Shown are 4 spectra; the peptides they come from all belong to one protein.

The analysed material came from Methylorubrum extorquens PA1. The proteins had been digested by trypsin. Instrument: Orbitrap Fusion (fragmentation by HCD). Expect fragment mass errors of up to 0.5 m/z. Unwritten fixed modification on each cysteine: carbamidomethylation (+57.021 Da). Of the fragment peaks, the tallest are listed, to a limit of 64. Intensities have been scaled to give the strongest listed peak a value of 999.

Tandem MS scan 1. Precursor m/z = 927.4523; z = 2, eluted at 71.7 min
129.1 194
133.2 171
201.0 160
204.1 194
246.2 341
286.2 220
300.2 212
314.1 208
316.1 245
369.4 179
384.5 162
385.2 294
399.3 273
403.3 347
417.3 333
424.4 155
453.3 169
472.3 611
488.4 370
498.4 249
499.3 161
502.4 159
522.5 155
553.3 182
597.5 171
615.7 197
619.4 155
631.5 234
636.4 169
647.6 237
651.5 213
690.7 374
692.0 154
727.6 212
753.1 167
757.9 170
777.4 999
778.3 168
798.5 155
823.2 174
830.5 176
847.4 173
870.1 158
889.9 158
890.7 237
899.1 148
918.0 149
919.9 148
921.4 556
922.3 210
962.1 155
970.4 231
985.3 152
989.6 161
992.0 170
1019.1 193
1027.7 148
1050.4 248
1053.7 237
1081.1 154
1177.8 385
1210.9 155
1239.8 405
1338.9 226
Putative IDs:
1) ISDTVVDAYLSAM[Oxidation]PEAR, 0.99
Peaks accounted for:
* 201.0 = b2
* 246.2 = y2
* 316.1 = b3
* 399.3 = b4-H2O
* 417.3 = b4
* 472.3 = y4
* 488.4 = a5
* 498.4 = b5-H2O
* 597.5 = b6-H2O
* 615.7 = b6
* 619.4 = y5
* 690.7 = y6
* 777.4 = y7
* 778.3 = y7 isotope
* 890.7 = y8
* 1053.7 = y9
* 1239.8 = y11
* 1338.9 = y12

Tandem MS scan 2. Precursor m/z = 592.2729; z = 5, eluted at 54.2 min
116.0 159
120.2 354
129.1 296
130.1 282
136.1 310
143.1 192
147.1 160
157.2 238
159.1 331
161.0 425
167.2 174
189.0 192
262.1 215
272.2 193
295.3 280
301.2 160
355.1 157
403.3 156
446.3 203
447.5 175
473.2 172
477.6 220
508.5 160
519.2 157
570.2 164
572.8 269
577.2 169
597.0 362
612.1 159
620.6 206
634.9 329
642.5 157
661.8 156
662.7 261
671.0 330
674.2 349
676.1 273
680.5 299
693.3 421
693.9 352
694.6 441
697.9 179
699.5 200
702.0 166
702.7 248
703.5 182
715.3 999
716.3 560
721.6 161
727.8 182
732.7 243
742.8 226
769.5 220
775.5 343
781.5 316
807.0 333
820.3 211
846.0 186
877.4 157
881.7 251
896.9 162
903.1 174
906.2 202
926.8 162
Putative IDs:
1) TSAYGHFGREPDADGGFSWEKTDLADK, 0.99
Peaks accounted for:
* 120.2 = immonium F
* 129.1 = y1-H2O
* 136.1 = immonium Y
* 147.1 = y1
* 159.1 = immonium W
* 161.0 = a2
* 167.2 = y3++
* 189.0 = b2
* 262.1 = y2
* 446.3 = y4
* 597.0 = y10++
* 727.8 = y13++
* 781.5 = b15++
* 820.3 = y15++
* 846.0 = y23+++
* 926.8 = b18++ or y17++

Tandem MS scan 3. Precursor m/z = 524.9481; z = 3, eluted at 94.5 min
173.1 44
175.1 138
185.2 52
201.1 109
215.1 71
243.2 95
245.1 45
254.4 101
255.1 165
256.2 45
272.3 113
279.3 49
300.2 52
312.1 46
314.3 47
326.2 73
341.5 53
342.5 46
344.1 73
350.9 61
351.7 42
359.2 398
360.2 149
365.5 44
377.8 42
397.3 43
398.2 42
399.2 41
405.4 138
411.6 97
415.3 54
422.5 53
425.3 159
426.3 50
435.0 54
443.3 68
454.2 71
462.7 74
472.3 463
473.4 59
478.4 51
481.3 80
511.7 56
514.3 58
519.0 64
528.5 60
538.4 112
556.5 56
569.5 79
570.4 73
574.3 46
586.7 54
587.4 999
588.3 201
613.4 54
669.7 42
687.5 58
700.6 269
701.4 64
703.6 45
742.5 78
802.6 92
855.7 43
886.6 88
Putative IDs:
1) LETVLMDALDLSPR, 0.99
Peaks accounted for:
* 175.1 = y1
* 243.2 = b2
* 255.1 = y2-NH3
* 272.3 = y2
* 326.2 = b3-H2O
* 359.2 = y3
* 425.3 = b4-H2O
* 426.3 = b4-H2O isotope
* 443.3 = b4
* 472.3 = y4
* 473.4 = y4 isotope
* 538.4 = b5-H2O
* 556.5 = b5
* 587.4 = y5
* 588.3 = y5 isotope
* 687.5 = b6
* 700.6 = y6
* 701.4 = y6 isotope
* 802.6 = b7
* 886.6 = y8

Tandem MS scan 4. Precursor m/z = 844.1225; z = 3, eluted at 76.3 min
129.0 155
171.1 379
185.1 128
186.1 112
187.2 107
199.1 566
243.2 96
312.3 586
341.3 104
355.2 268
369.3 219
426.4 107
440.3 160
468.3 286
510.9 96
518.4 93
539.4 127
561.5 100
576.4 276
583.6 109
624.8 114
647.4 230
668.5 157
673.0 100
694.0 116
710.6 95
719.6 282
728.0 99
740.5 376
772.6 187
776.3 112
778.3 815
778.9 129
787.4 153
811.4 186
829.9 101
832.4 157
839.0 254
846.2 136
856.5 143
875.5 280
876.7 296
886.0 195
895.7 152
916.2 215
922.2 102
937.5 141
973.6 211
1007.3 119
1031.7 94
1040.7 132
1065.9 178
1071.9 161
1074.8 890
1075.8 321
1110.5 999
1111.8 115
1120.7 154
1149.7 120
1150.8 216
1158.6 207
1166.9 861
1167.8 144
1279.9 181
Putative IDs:
1) VVIAGEVRGPDSVTFKDLEELTR, 0.99
Peaks accounted for:
* 171.1 = a2
* 199.1 = b2
* 312.3 = b3
* 440.3 = b5
* 518.4 = y4
* 647.4 = y5
* 668.5 = b7
* 719.6 = y12++
* 740.5 = y20+++
* 778.3 = y21+++
* 811.4 = y22+++
* 875.5 = y7
* 886.0 = b17++
* 1007.3 = b19++
* 1071.9 = b20++
* 1074.8 = y19++
* 1110.5 = y20++
* 1150.8 = y9
* 1166.9 = y21++
* 1279.9 = b13

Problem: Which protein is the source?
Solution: S-adenosylmethionine synthase (metK, A9W731).

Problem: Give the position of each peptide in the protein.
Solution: ISDTVVDAYLSAMPEAR (25-41), VVIAGEVRGPDSVTFKDLEELTR (53-75), LETVLMDALDLSPR (331-344), TSAYGHFGREPDADGGFSWEKTDLADK (360-386).

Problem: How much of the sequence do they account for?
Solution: Covered: 81 of 391 residues = 21%.